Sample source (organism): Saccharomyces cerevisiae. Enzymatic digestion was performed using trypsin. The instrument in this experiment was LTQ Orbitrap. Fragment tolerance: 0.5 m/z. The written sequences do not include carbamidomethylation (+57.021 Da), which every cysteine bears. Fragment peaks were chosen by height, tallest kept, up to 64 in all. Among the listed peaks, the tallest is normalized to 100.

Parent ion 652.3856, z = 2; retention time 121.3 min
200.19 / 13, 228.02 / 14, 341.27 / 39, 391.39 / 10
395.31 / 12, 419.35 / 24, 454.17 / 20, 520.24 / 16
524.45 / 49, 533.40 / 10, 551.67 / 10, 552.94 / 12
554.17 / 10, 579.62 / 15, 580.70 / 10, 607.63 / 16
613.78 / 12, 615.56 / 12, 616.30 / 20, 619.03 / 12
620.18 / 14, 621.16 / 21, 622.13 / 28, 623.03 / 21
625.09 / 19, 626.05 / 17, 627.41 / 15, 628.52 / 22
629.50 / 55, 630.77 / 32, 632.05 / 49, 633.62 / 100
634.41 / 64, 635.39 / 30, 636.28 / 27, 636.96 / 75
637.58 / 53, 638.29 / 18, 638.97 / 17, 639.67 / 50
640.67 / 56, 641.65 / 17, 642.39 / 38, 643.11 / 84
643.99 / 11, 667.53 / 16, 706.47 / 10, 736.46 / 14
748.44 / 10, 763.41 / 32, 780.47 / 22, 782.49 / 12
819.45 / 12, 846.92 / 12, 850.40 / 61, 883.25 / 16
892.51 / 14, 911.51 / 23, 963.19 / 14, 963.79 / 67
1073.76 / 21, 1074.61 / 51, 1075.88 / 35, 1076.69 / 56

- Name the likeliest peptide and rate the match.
  NLLLNVLETFK
ID confidence: confident

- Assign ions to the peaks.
  - 200.19: a_2
- 228.02: b_2
- 341.27: b_3
- 395.31: y_3
- 454.17: b_4
- 524.45: y_4
- 637.58: y_5
- 643.11: prec-H2O^2
- 667.53: b_6
- 736.46: y_6
- 780.47: b_7
- 850.40: y_7
- 892.51: b_8-NH3
- 963.79: y_8
- 1076.69: y_9

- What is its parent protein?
  Helicase SEN1 (SEN1, Q00416), residues 830 to 840.

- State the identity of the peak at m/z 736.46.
  m/z 736.46 = y_6; the last 6 residues (VLETFK), charge 1+.

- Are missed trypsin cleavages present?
  Count: 0.

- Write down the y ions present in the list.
  y3, y4, y5, y6, y7, y8 and y9.